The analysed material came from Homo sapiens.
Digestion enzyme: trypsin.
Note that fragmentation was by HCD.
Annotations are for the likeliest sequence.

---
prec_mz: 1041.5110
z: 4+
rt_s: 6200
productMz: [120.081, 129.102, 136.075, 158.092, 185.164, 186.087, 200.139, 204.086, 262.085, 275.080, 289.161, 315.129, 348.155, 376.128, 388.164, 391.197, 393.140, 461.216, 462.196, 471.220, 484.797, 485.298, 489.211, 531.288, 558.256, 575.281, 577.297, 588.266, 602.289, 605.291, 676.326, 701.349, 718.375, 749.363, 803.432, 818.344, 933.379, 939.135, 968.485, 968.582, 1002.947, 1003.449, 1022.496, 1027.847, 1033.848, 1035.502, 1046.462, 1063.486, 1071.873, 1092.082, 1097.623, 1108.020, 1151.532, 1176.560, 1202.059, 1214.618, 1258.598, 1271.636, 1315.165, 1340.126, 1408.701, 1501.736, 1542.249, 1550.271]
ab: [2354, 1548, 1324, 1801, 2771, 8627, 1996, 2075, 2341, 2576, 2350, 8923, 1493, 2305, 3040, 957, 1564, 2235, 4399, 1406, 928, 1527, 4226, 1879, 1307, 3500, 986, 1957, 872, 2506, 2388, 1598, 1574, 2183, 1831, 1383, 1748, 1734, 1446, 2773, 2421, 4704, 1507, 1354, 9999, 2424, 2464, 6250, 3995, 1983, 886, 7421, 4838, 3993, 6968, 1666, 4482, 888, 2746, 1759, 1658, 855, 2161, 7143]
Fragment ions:
ion	m/z
immonium F	120.081
a2	158.092
b2	186.087
int TC(+57.02)	262.085
int C(+57.02)N	275.080
y2	289.161
b3	315.129
int AEF	348.155
int TC(+57.02)N	376.128
int C(+57.02)NI	388.164
b4	462.196
int PTSNA	471.220
y8^2	484.797
y8^2 M+1	485.298
int LTC(+57.02)N	489.211
y4	531.288
b5-NH3	558.256
b5	575.281
b6	676.326
b7-H2O	818.344
b8-NH3	933.379
y8	968.582
y28^3	1033.848
b9-NH3	1046.462
b9	1063.486
y19^2	1092.082
y9	1097.623
y21^2	1214.618
y22^2	1271.636
y23^2	1315.165
y27^2	1501.736
y28^2	1550.271
Putative IDs:
#1 NAEFLTC(+57.02)NIPTSNASNNMVTTEKVENGQEPVIKLENR via the M+1 peak, 90%
Theoretical neutral mass: 4161.0107 Da
Matched intensity: 55%
Protein: Double-stranded RNA-specific adenosine deaminase (ADAR, P55265)
Location: 386-422
Precursor neutral mass: 4162.015 Da (M+1 peak)